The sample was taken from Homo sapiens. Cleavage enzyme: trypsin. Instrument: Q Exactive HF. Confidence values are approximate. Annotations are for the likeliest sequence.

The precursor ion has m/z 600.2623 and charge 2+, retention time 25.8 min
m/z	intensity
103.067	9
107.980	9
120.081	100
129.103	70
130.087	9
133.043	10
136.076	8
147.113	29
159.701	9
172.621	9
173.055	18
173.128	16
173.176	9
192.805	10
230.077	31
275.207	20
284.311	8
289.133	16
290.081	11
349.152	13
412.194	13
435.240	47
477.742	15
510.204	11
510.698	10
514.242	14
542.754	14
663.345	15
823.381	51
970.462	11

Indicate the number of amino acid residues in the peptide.
It contains 10 residues.

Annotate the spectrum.
147.113 = y1+ +K, 275.207 = y2+ +K, 435.240 = y3+ +C[Carbamidomethyl], 663.345 = y5+ +EV, 823.381 = y6+ +C[Carbamidomethyl], 412.194 = y6++, 970.462 = y7+ +F, 514.242 = y8++ +G, 542.754 = y9++ +G, 173.055 = b2+ +DG, 230.077 = b3+ +G, 129.103 = y1-H2O+, 130.087 = y1-NH3+, 289.133 = C[Carbamidomethyl]K internal, 290.081 = C[Carbamidomethyl]E internal, 120.081 = imm. F, 133.043 = imm. C(cam)

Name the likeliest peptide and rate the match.
DGGFC[Carbamidomethyl]EVC[Carbamidomethyl]KK, 99%

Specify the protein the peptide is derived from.
Prosaposin (PSAP, P07602), residues 405 to 414.